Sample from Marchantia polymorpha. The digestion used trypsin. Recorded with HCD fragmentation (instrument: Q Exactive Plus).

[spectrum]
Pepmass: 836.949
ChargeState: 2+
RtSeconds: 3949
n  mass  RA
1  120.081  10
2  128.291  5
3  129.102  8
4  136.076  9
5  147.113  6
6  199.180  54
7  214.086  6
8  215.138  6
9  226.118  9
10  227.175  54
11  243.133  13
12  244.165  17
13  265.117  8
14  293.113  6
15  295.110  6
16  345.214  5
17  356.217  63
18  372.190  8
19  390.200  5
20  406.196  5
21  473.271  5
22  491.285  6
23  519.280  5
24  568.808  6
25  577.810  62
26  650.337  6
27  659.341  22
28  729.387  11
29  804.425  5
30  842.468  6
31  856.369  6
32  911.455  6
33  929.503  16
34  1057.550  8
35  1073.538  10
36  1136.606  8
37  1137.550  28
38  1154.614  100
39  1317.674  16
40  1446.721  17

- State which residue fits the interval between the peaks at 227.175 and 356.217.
  The peaks are 129.042 apart, matching glutamate (E) with residue mass 129.043.

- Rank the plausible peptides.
  IIEYPQSLQQAGTPK 0.99

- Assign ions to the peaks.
  129.102 is y1-H2O, 136.076 is Imm-Y, 147.113 is y1, 199.180 is a2, 215.138 is internal-IE-CO, 226.118 is internal-PQ, 227.175 is b2, 243.133 is internal-IE, 244.165 is y2, 265.117 is internal-EY-CO, 293.113 is internal-EY, 345.214 is y3, 356.217 is b3, 406.196 is internal-IEY, 473.271 is y5, 491.285 is a4, 519.280 is b4, 568.808 is y11-H2O²⁺, 577.810 is y11²⁺, 650.337 is y12-H2O²⁺, 659.341 is y12²⁺, 729.387 is y7, 842.468 is y8, 929.503 is y9, 1136.606 is y11-H2O, 1154.614 is y11, 1317.674 is y12, 1446.721 is y13

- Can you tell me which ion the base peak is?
  The ion observed at m/z 1154.614 is y11. It represents the last 11 residues (PQSLQQAGTPK), charge 1+.